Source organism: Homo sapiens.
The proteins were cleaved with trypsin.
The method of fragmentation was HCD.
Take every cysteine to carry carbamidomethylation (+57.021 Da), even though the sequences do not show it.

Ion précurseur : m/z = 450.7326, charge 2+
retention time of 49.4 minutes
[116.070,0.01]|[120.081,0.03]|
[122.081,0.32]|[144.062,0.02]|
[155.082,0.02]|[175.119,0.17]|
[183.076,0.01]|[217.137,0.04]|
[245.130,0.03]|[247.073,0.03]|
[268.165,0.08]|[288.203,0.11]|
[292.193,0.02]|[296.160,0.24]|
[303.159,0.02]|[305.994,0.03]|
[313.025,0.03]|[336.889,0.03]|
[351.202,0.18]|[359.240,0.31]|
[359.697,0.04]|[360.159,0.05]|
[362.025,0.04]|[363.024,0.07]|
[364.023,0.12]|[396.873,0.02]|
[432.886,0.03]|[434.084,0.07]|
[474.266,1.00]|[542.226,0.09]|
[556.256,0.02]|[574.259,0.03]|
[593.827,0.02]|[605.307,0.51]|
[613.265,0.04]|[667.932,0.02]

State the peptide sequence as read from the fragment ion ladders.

The neutral mass of the precursor (m/z 450.7326, 2+) is 899.451 Da.

y series, reading in from the C-terminus, initial value water plus a proton (19.018):
y1 175.119: +156.101 = R
y2 288.203: +113.084 = L/I
y3 359.240: +71.037 = A
y4 474.266: +115.026 = D
y5 605.307: +131.041 = M
End of the y ladder to MH+: 295.15 = a gap, left open

b series, reading in from the N-terminus, initial value a proton (1.007):
b ion 183.076: +182.069 = a gap, left open
b ion 296.160: +113.084 = L/I
b ion 542.226: +246.066 = perhaps D + M (order unknown)
b ion 613.265: +71.039 = A
Spacing between the final b ion and MH+ minus water: 269.18 = perhaps L/I + R (order unknown)

Result: <182.069>LMDALR, incomplete where a mass is shown. L = Leu or Ile.

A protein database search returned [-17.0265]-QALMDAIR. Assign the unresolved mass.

[-17.0265]-QA accounts for the 182.069 gap (calc. 182.069).
Calculated mass 899.453 Da; observed 899.451 Da.

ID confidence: 0.99
Ions assigned: 155.082 = a2, 175.119 = y1, 183.076 = b2, 217.137 = internal LM-CO, 245.130 = internal LM, 247.073 = internal MD, 268.165 = a3, 288.203 = y2, 296.160 = b3, 303.159 = y5²⁺, 359.240 = y3, 359.697 = y6²⁺, 360.159 = internal LMD, 474.266 = y4, 542.226 = b5, 605.307 = y5, 613.265 = b6